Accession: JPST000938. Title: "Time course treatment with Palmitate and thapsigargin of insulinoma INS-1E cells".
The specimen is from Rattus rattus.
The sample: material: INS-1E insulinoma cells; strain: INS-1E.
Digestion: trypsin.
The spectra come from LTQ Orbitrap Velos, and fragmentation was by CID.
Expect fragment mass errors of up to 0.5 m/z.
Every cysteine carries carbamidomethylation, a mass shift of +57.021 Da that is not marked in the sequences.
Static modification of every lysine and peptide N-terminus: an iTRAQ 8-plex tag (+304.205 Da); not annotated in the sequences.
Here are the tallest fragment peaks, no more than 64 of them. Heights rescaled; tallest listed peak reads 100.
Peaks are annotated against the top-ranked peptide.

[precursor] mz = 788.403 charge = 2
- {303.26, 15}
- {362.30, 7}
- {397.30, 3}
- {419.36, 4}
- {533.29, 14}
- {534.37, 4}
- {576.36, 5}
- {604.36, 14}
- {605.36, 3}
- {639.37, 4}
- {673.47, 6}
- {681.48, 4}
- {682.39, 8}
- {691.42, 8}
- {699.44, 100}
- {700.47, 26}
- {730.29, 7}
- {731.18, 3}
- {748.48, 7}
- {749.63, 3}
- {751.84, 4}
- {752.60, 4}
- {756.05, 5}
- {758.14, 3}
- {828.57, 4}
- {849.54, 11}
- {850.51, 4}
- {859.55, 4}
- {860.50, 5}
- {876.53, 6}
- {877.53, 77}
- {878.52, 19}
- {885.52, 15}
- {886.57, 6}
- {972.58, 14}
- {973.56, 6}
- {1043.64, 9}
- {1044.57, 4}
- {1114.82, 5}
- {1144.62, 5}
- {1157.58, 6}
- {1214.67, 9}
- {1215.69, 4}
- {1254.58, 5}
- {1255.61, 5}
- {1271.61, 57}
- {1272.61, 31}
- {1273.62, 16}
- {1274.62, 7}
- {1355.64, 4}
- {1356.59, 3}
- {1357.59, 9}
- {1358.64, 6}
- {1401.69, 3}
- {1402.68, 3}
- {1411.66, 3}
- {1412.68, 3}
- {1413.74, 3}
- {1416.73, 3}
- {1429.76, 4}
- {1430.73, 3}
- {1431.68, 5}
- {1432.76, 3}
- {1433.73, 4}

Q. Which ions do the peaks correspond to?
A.
- 303.26: y2 +QR
- 699.44: y6
- 828.57: y7 +E
- 885.52: y8 +G
- 972.58: y9 +S
- 1043.64: y10 +A
- 1157.58: y11 +N
- 1214.67: y12 +G
- 362.30: b1 +G
- 419.36: b2 +G
- 533.29: b3 +N
- 604.36: b4 +A
- 691.42: b5 +S
- 748.48: b6 +G
- 877.53: b7 +E
- 1144.62: b10 +PGL
- 1401.69: b12 +EQ
- 681.48: y6-H2O
- 682.39: y6-NH3
- 673.47: b5-H2O
- 859.55: b7-H2O
- 860.50: b7-NH3
- 1255.61: b11-H2O
- 576.36: a4
- 849.54: a7
- 534.37: b3+i
- 605.36: b4+i
- 700.47: y6+i
- 749.63: b6+i
- 878.52: b7+i
- 886.57: y8+i
- 973.56: y9+i
- 1044.57: y10+i
- 1215.69: y12+i

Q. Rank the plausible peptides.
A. GGNASGEPGLEQR
Match probability: 99%

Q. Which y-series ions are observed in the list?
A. y2, y6, y7, y8, y9, y10, y11 and y12.